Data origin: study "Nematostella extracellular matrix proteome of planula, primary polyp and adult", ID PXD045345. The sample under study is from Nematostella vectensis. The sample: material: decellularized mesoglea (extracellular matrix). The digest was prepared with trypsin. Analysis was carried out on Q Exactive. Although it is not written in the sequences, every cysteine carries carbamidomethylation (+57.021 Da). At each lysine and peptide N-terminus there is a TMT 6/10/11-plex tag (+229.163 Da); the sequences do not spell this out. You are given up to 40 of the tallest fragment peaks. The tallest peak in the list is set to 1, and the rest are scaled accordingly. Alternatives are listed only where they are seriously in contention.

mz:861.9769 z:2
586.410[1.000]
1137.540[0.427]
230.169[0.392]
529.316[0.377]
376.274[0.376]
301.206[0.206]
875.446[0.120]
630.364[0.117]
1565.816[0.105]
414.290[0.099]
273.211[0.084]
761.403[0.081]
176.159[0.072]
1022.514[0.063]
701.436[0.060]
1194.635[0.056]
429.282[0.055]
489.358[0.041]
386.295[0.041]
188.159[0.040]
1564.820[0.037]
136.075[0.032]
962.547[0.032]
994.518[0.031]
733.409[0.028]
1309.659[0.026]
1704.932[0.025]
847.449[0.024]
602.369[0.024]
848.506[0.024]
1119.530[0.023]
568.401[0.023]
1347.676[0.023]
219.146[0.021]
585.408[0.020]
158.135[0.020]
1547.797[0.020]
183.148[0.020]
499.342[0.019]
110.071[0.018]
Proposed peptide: ALDTMNFDPIK
Certainty: 99%
Modified residues: only the fixed ones | Precursor mass error: -2.1 ppm | Bond coverage: 10 of 10 | Protein: Polyadenylate-binding protein (NEMVEDRAFT_v1g230864, A7SSV8) | Order taken from the database: none
Peak identities:
tag ion	230.169
a1+	273.211
b1+	301.206
y1+	376.274
a2+	386.295
b2+	414.290
y2+	489.358
b3+	529.316
y3-H2O+	568.401
y3+	586.410
a4+	602.369
b4+	630.364
y4+	701.436
a5+	733.409
b5+	761.403
a6+	847.449
y5+	848.506
b6+	875.446
y6+	962.547
a7+	994.518
b7+	1022.514
b8-H2O+	1119.530
b8+	1137.540
y8+	1194.635
y9+	1309.659
b10+	1347.676